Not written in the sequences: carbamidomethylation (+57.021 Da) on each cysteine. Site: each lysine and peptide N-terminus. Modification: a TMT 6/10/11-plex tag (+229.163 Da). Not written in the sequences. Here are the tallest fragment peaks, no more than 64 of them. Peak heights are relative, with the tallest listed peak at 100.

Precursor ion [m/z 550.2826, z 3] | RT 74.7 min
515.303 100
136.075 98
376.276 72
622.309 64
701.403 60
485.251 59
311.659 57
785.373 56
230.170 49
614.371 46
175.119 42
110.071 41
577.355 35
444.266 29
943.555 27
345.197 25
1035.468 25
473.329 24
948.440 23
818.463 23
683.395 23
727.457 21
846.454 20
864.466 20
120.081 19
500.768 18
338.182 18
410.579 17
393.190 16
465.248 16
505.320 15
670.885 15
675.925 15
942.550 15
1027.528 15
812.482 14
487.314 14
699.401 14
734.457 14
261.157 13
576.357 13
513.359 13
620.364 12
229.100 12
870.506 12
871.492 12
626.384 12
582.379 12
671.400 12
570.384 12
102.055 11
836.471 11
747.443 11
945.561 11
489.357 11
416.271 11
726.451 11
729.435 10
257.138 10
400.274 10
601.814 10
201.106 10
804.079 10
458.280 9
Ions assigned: 110.071 = Imm-H, 120.081 = Imm-F, 136.075 = Imm-Y, 175.119 = y1, 230.170 = whole tag, 311.659 = y4++, 338.182 = y2, 345.197 = b1, 393.190 = y5++, 416.271 = a2, 444.266 = b2, 485.251 = y3, 515.303 = b3, 614.371 = b4, 622.309 = y4, 683.395 = b5-H2O, 701.403 = b5, 785.373 = y5, 836.471 = a6, 846.454 = b6-H2O, 864.466 = b6, 948.440 = y6, 1027.528 = b7, 1035.468 = y7
Hits:
* DVAVSYYHFYR (firm)
Calculated mass: 1647.8248 Da; Error: +0.7 ppm; Bonds covered: 10 of 10; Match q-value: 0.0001; Source protein: Sulfotransferase (LOC101088902, A0ABI7ZWZ8); Residues: 134-144; Neutral mass: 1647.826 Da; Stretches of unproven order: none

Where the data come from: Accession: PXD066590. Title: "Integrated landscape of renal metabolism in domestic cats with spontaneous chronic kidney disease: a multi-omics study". The analysed material came from Felis catus. Conditions of this sample: material: kidney medulla. enzyme=trypsin. The mass spectrometer was Orbitrap Fusion Lumos.